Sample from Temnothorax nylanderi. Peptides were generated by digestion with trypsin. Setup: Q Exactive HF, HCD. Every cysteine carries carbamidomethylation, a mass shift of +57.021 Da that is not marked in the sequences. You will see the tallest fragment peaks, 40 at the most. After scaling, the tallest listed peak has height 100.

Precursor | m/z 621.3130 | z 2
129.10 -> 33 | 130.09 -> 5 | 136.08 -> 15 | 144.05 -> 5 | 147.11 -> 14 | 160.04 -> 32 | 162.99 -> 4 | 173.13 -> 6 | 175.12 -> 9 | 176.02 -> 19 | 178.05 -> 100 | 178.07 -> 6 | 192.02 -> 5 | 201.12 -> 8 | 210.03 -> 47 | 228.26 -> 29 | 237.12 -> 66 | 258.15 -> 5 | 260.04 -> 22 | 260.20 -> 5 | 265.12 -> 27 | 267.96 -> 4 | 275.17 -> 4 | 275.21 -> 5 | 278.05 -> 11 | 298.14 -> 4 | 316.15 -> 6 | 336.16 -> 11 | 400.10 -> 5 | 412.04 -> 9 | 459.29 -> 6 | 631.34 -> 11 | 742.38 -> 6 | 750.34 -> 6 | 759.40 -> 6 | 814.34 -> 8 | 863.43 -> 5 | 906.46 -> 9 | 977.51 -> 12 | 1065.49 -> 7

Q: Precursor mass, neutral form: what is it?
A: The calculation (m/z − 1.00728) × 2 returns 1240.611 Da.

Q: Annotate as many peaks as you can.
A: 237.12: a2, 129.10: y1-H2O, 265.12: b2, 136.08: imm(Y), 147.11: y1, 977.51: y9, 631.34: y6, 336.16: b3, 906.46: y8, 742.38: y7-NH3, 459.29: y4, 759.40: y7, 260.20: y2, 130.09: y1-NH3

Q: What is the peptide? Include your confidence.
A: {"TYAFQGDAQLK": "99%"}